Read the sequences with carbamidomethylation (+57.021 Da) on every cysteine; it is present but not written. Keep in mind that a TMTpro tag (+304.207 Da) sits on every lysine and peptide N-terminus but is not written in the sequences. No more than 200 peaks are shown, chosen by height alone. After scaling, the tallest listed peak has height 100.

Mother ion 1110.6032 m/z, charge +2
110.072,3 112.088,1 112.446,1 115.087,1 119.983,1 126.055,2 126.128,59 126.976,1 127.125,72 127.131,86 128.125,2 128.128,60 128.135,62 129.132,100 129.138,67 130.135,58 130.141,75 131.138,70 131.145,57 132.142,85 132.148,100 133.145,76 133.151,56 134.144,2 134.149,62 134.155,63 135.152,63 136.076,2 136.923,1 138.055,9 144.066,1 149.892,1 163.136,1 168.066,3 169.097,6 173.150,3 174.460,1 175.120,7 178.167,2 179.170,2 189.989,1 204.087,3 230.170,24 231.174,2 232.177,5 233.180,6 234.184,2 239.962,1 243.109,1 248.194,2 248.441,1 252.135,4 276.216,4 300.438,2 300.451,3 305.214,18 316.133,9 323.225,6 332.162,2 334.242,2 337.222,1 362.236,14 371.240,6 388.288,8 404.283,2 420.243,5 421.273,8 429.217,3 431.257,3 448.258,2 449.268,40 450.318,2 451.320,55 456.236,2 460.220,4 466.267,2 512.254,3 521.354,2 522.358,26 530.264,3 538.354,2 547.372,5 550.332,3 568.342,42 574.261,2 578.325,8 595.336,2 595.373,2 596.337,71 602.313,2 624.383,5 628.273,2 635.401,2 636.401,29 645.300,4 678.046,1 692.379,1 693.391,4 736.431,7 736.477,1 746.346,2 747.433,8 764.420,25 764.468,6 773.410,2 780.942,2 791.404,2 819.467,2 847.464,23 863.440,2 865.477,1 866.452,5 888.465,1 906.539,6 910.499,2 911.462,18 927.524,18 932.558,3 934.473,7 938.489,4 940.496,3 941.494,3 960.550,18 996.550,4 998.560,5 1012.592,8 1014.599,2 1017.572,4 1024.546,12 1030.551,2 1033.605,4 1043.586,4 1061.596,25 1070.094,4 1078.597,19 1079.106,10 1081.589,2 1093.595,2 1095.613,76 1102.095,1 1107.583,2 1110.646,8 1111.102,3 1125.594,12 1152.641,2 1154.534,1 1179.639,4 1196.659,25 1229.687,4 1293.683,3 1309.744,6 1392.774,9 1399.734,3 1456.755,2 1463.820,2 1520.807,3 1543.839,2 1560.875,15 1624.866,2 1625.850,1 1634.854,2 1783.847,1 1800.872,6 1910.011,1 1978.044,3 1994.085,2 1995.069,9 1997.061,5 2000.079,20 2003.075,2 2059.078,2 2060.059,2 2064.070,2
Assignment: GSFPAM[Oxidation]ITPAYQNAK - confident, 99%
Modified residues: oxidation on M6; Molecular formula: C88[13C]14H160N20[15N]4O28S; Calculated monoisotopic mass: 2219.1906 Da; Precursor mass error: +0.6 ppm; Cleavages seen: 14 of 14; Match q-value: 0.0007; Precursor neutral mass: 2219.192 Da; Order not fixed by the main ion series: none
Peaks accounted for:
129.132,tag reporter
132.148,tag reporter
127.131,tag reporter
132.142,tag reporter
1095.613,y7
133.145,tag reporter
130.141,tag reporter
127.125,tag reporter
596.337,b3
131.138,tag reporter
129.138,tag reporter
135.152,tag reporter
134.155,tag reporter
128.135,tag reporter
134.149,tag reporter
128.128,tag reporter
126.128,tag reporter
130.135,tag reporter
131.145,tag reporter
133.151,tag reporter
451.320,y1
568.342,a3
449.268,b2
636.401,y3
522.358,y2
764.420,b5
1061.596,b8-64
1196.659,y8
847.464,b6-64
1078.597,precursor-64^2+
927.524,y5
911.462,b6
305.214,intact tag
960.550,b7-64
1560.875,y12-64
362.236,b1
1125.594,b8
1024.546,b7
1079.106,precursor-64^2+ isotope
1392.774,y10-64
316.133,PAM[Oxidation] internal
578.325,b3-18
421.273,a2
747.433,y4-17
736.431,a5
1309.744,y9
169.097,PA internal
998.560,y6
460.220,PAYQ internal
1229.687,b10-64
996.550,a7
645.300,PAYQNA internal
693.391,b4
1179.639,y8-17
429.217,PAM[Oxidation]I internal
431.257,b2-18
530.264,PAM[Oxidation]IT internal
1520.807,b12-64
1293.683,b10
332.162,SFP internal
574.261,PAYQN internal
1634.854,b13-64
134.144,tag reporter
1624.866,y12
136.076,Y immonium
1107.583,b8-18
1463.820,y11-64
334.242,a1
128.125,tag reporter
1456.755,b11
910.499,y5-17
1102.095,precursor-17^2+
243.109,QN internal

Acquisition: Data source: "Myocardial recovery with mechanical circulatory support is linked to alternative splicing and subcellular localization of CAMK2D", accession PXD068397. The biological source of the sample is Homo sapiens. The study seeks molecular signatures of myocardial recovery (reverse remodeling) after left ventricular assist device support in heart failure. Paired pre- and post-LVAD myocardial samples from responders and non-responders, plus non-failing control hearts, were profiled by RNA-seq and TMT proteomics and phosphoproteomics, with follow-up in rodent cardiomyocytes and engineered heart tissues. The protein sample was treated with trypsin for digestion. Tandem mass spectra were obtained on Q Exactive HF-X. Multiply charged fragments may be listed at their singly charged m/z, since the data were charge-deconvoluted.